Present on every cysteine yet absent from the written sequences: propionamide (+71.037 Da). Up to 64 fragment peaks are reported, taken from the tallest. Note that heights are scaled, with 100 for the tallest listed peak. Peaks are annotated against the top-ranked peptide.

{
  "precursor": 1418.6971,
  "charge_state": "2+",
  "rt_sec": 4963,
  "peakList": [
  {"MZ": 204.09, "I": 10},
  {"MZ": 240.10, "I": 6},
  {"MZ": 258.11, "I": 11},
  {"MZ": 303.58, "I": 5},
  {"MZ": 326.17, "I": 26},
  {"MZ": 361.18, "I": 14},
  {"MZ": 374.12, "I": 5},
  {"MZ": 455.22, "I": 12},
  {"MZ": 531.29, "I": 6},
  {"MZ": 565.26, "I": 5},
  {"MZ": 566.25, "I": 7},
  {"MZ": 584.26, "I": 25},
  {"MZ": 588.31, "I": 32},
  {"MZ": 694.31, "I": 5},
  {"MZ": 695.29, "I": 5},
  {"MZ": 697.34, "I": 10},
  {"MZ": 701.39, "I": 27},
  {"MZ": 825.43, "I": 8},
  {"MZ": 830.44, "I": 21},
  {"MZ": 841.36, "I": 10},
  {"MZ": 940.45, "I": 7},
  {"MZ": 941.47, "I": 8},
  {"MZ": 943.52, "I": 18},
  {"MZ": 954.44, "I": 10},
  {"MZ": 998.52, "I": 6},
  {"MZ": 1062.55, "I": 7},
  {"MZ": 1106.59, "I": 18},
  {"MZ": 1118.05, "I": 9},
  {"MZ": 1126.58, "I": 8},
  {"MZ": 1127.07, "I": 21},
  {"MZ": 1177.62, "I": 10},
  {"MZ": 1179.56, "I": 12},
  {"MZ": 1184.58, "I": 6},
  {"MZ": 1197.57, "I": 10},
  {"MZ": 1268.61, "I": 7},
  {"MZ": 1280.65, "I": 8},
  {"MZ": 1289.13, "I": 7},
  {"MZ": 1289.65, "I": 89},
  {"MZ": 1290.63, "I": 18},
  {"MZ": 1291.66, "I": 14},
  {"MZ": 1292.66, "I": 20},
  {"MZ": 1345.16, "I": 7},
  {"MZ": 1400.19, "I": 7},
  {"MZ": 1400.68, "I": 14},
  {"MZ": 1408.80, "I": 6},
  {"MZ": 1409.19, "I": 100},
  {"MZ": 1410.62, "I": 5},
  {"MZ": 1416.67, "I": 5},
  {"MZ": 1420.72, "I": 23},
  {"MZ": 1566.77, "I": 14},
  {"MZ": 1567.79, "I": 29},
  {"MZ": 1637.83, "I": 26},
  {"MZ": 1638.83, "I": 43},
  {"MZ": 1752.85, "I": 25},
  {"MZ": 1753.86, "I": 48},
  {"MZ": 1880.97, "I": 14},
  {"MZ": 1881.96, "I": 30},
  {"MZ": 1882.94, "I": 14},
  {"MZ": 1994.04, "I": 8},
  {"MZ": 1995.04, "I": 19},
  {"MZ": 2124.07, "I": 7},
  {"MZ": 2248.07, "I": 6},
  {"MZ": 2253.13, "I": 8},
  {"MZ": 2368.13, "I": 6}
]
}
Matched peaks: 361.18 y3 +GER, 531.29 y5 +GL, 588.31 y6 +G, 701.39 y7 +L, 830.44 y8 +E, 943.52 y9 +L, 1106.59 y10 +Y, 1177.62 y11 +A, 1291.66 y12 +N, 1566.77 y14 +FQ, 1637.83 y15 +A, 1752.85 y16 +D, 825.43 b7, 1289.13 y23-NH3^2+, 1345.16 y24-H2O^2+, 326.17 int(PLD), 1292.66 y12 M+1, 1638.83 y15 M+1, 1753.86 y16 M+1
Peptide matches:
1. EIPLDKEMQDAFQNAYLELGGLGER (very high, 99%)
Mods: none
Monoisotopic mass: 2835.3749 Da
Error: +1.7 ppm
Explained intensity: 37%
Cleavages seen: 13 of 24
Order not shown by the fragments: E1-E7, M8-Q9, F12-Q13, G21-L22, G23-R25

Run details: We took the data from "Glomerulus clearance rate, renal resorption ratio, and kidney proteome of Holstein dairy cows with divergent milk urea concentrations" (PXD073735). The biological source of the sample is Bos taurus. Recorded for this sample: strain: German Holstein; material: kidney cortex and medulla; medium: total mixed ration, 15% crude protein. The proteins underwent trypsin digestion. Analysis was carried out on Q Exactive HF.